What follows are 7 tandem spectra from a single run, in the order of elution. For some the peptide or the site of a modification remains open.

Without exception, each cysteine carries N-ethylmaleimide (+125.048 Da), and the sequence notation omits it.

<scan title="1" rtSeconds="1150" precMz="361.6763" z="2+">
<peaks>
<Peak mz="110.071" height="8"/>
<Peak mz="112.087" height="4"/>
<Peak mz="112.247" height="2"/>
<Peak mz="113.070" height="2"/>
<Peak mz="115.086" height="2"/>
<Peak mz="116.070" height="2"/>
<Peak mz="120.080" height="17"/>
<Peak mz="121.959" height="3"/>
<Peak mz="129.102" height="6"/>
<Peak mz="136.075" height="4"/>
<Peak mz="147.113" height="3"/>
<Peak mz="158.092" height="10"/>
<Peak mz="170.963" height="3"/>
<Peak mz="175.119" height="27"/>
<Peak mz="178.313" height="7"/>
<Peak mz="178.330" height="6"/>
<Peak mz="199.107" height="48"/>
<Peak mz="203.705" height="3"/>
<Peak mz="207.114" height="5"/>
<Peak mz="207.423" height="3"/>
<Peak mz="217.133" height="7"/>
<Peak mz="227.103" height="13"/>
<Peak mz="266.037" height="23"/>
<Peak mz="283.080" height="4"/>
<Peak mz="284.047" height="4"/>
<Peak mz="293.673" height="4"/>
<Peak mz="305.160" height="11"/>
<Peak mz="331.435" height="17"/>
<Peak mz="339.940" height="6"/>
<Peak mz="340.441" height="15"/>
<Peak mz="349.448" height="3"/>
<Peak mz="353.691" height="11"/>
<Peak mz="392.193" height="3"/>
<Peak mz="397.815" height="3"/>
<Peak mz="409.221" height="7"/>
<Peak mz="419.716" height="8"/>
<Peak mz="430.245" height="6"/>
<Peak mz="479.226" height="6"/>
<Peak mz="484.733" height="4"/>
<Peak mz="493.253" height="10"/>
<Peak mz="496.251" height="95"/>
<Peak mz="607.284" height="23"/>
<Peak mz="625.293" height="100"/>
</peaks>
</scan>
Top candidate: no peptide assigned
Observed mass: 721.338 Da

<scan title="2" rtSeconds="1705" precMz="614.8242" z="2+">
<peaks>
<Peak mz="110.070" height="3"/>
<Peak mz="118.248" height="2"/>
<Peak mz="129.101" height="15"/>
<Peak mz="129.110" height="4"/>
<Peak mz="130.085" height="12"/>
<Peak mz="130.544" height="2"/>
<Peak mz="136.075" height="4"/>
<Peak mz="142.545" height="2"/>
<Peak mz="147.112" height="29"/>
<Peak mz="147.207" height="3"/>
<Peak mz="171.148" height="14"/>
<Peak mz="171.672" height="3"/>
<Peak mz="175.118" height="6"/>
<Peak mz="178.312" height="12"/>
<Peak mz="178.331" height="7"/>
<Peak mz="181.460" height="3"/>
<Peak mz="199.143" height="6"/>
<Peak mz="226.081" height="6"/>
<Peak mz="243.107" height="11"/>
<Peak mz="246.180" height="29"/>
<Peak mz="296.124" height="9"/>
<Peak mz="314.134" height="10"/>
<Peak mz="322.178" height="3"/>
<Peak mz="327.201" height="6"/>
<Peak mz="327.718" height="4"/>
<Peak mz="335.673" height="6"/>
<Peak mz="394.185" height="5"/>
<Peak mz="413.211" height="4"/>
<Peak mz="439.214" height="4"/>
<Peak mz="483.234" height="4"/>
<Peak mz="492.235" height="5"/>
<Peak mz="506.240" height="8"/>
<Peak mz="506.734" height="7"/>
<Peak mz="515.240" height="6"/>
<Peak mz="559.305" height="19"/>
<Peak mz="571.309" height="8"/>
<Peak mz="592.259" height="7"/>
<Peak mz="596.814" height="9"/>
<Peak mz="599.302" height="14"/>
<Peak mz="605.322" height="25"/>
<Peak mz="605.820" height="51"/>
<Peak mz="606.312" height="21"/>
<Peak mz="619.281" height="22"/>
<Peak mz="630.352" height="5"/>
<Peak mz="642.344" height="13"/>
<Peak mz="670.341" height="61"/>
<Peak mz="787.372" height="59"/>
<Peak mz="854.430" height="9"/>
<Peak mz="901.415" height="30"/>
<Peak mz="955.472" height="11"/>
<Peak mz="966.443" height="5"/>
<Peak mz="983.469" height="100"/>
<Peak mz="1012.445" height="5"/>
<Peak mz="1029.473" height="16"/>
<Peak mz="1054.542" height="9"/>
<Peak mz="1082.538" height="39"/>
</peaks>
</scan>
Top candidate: RAANWAPSEVK - 0.80
Observed mass: 1227.634 Da
Ions assigned: y1-H2O (129.101); y1-NH3 (130.085); y1 (147.112); y2 (246.180); int(PSE-H2O) (296.124); int(PSE) (314.134); b6^2+ (335.673); b9-H2O^2+ (483.234); b9^2+ (492.235); y5 (559.305); a5 (571.309); b5 (599.302); p-H2O^2+ (605.820); p-NH3^2+ (606.312); y6 (630.352); a6 (642.344); b6 (670.341); b8 (854.430); a9 (955.472); b9-NH3 (966.443); b9 (983.469); y10-H2O (1054.542); b10 (1082.538)

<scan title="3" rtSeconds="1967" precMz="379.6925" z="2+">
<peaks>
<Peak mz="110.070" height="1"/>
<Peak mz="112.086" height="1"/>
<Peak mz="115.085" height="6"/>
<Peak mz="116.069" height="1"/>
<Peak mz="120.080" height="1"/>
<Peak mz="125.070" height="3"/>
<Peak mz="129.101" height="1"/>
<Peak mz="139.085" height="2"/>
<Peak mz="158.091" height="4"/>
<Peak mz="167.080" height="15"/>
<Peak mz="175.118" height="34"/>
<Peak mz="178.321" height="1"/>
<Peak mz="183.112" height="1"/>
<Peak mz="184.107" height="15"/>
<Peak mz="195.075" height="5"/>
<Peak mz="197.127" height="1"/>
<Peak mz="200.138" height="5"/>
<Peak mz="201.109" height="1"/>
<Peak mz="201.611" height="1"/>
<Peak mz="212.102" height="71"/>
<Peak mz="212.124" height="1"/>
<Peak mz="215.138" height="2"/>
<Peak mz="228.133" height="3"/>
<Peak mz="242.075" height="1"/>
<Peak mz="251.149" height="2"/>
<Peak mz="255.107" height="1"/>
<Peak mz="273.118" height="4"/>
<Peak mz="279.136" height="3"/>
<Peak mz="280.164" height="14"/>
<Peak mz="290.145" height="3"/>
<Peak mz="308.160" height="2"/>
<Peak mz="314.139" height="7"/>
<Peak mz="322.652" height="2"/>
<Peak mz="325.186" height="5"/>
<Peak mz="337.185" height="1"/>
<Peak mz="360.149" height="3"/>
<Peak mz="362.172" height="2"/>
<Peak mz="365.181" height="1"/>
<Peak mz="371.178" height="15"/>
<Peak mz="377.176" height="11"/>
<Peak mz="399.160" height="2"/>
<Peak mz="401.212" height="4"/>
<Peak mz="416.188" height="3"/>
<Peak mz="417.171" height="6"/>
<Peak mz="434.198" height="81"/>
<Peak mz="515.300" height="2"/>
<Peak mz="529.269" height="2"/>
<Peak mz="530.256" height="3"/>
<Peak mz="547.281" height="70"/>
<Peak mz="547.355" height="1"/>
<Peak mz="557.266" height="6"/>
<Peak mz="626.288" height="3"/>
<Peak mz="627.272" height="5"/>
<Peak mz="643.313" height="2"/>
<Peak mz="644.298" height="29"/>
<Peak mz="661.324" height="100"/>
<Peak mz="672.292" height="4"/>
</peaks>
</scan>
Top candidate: unidentified
Observed mass: 757.370 Da

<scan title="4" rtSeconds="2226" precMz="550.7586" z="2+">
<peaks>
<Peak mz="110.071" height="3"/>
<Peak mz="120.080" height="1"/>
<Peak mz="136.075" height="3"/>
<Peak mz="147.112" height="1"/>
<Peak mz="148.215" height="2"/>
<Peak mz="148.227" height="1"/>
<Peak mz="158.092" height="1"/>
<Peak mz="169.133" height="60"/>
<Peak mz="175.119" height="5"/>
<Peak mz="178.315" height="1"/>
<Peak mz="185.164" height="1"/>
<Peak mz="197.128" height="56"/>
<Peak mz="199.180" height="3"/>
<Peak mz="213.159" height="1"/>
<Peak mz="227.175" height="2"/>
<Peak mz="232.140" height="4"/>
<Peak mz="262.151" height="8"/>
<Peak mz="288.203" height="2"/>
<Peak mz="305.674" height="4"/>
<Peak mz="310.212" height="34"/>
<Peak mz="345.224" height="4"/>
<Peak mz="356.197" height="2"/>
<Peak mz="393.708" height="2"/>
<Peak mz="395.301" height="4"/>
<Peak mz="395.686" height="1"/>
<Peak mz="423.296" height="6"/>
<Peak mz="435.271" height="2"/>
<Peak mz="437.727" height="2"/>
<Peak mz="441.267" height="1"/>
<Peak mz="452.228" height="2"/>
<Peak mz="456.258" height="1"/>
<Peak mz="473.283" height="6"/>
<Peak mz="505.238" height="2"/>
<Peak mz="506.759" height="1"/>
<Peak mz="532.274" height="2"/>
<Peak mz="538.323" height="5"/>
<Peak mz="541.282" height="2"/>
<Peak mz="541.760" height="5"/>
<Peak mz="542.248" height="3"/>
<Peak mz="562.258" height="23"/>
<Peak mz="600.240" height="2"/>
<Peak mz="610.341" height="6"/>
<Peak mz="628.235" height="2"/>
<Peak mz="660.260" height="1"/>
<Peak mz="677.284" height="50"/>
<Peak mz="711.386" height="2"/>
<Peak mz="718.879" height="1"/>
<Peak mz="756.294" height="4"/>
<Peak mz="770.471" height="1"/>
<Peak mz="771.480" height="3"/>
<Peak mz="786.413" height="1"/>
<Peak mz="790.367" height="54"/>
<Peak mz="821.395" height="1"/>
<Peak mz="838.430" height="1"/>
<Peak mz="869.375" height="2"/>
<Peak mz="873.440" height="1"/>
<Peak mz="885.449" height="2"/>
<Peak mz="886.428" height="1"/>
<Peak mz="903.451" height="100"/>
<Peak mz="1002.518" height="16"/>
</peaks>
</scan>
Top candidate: unknown
Observed mass: 1099.503 Da

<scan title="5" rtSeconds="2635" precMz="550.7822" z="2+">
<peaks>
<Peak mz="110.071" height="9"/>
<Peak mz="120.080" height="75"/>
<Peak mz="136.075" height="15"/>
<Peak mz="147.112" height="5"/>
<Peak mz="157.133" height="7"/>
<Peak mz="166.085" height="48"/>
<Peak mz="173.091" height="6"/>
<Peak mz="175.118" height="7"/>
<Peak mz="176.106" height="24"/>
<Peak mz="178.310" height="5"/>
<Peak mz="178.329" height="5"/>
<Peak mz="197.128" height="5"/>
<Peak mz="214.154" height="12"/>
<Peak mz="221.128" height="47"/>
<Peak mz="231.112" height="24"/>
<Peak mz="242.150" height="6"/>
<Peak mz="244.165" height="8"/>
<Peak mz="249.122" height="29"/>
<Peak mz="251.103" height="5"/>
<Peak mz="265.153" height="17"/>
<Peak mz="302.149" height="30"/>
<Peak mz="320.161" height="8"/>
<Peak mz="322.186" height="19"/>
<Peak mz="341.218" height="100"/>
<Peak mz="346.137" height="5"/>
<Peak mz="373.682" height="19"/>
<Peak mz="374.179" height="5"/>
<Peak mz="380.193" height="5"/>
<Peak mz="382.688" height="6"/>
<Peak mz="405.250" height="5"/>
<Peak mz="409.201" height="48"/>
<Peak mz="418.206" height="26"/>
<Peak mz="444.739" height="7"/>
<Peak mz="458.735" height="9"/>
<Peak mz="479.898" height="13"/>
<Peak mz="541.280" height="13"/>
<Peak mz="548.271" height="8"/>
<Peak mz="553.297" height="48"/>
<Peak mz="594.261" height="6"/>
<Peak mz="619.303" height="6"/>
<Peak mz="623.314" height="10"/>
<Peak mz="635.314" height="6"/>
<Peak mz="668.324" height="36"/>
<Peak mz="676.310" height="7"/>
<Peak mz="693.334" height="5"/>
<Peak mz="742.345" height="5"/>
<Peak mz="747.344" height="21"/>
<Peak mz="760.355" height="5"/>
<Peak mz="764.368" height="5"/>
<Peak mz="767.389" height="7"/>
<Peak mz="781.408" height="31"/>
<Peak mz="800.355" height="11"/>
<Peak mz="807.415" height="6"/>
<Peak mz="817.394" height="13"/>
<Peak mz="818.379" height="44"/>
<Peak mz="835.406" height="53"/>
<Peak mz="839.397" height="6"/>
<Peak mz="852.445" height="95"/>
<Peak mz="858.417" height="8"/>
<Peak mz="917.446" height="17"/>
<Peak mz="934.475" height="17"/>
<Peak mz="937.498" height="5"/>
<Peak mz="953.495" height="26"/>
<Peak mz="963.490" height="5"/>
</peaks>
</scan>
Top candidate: FTAIDPDPPK - 0.98
Monoisotopic mass: 1099.5550 Da; Observed mass: 1099.550 Da; Stretches of unproven order: P6-D7
Ions assigned: imm F (120.080); y1 (147.112); int(TA) (173.091); a2 (221.128); b2-H2O (231.112); y2 (244.165); b2 (249.122); b3-H2O (302.149); b3 (320.161); y3 (341.218); b5 (548.271); y5 (553.297); y6 (668.324); b7-H2O (742.345); b7 (760.355); y7 (781.408); b8-H2O (839.397); y8 (852.445); y9 (953.495)

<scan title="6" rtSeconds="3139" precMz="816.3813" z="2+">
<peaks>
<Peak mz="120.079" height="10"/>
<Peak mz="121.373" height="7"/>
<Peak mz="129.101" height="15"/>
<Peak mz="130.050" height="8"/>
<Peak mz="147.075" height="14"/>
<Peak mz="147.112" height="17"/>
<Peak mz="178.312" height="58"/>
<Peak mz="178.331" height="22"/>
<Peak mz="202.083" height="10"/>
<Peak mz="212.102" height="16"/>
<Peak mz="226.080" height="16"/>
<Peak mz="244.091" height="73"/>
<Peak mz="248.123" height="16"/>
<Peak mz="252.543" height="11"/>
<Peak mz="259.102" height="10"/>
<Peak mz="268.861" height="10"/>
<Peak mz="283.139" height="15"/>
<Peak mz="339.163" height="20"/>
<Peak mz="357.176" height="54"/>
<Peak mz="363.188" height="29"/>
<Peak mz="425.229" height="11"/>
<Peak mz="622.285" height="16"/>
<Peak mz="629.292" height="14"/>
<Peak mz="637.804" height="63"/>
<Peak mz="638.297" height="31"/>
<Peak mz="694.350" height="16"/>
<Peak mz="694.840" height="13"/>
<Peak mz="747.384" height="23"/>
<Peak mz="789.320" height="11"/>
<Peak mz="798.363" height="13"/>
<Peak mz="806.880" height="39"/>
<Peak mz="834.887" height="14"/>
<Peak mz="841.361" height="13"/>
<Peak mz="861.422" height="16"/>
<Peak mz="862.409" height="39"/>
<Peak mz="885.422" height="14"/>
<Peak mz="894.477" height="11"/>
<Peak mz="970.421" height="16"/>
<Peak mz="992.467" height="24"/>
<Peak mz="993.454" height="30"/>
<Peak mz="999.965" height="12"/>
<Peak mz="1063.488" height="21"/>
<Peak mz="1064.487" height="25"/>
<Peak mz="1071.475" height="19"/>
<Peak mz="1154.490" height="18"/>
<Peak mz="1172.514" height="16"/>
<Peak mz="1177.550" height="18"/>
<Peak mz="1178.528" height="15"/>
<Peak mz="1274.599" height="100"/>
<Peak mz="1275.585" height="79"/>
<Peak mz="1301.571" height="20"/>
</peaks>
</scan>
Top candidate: none found
Observed mass: 1630.748 Da

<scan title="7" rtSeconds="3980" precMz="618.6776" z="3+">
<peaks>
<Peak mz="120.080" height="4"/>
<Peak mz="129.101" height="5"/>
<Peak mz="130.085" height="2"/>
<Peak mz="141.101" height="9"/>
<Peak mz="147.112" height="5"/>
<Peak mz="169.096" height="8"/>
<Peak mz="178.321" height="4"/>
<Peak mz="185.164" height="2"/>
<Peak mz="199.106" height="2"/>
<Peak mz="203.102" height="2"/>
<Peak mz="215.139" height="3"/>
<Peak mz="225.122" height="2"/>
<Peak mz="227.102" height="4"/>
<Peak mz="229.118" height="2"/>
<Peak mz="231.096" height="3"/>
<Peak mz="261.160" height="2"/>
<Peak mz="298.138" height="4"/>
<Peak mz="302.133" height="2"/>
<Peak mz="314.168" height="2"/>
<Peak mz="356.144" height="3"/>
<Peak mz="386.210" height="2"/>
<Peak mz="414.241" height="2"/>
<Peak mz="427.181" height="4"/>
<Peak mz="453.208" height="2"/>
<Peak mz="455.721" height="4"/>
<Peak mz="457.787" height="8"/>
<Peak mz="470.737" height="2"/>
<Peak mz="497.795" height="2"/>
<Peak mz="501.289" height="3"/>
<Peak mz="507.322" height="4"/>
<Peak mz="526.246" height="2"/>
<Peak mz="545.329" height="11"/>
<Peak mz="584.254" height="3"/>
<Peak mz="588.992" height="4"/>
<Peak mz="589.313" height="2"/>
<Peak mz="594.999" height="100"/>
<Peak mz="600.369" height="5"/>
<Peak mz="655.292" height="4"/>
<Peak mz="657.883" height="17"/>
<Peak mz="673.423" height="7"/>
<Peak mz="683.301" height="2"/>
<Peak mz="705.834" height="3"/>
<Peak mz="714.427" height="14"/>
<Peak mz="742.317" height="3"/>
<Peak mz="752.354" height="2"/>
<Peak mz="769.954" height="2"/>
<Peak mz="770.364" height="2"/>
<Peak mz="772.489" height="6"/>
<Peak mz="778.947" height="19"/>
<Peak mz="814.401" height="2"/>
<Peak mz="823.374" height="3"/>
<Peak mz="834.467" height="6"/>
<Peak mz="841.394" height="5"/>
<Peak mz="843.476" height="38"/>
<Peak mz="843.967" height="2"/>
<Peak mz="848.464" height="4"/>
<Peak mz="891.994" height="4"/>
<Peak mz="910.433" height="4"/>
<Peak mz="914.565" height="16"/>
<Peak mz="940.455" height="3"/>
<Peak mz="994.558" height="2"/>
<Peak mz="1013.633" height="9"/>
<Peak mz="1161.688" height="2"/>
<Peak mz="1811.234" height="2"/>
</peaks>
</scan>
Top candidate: no peptide assigned
Observed mass: 1853.011 Da

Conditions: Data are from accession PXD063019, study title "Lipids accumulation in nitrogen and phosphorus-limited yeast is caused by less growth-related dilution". Species listed for the study: Yarrowia lipolytica and Rhodotorula toruloides. Digestion enzyme: trypsin. Tandem mass spectra were obtained by HCD.